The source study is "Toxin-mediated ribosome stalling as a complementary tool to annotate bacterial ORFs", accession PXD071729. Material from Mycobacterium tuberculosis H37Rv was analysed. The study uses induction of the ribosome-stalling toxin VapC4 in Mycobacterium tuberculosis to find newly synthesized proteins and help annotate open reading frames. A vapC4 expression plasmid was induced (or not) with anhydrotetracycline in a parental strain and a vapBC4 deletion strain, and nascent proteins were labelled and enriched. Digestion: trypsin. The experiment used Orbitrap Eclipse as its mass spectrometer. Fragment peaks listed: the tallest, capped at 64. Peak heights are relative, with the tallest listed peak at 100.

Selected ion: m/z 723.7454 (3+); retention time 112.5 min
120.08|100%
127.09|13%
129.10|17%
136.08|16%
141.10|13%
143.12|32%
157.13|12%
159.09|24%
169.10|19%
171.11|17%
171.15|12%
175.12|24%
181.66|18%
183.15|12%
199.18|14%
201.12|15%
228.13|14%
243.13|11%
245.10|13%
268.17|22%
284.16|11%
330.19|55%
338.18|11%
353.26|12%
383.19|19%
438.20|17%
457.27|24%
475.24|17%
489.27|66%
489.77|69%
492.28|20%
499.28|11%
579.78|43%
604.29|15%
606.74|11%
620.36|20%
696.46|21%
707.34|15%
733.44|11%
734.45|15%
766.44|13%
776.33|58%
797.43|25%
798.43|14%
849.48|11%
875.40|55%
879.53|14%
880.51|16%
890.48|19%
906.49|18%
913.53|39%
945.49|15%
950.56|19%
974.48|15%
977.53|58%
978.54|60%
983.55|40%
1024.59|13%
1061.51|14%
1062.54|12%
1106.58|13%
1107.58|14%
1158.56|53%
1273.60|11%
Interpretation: GPLLAAGSVLAIEPM[Oxidation]LTLGTTK
Match probability: 90%
Molecular formula: C97H169N23O30S; Mass error: +0.8 ppm; Explained intensity: 29%; Cleavages seen: 8 of 21; Species: Mycobacterium tuberculosis
Peak labels:
y6 620.36
y7 733.44
y9 977.53
y9++ 489.27
y10 1106.58
b3 268.17
b9 766.44
b10 879.53
b11 950.56
y1-H2O 129.10
y9-CH4SO 913.53
a2 127.09
y9++ 13C 489.77
y9 13C 978.54
y10 13C 1107.58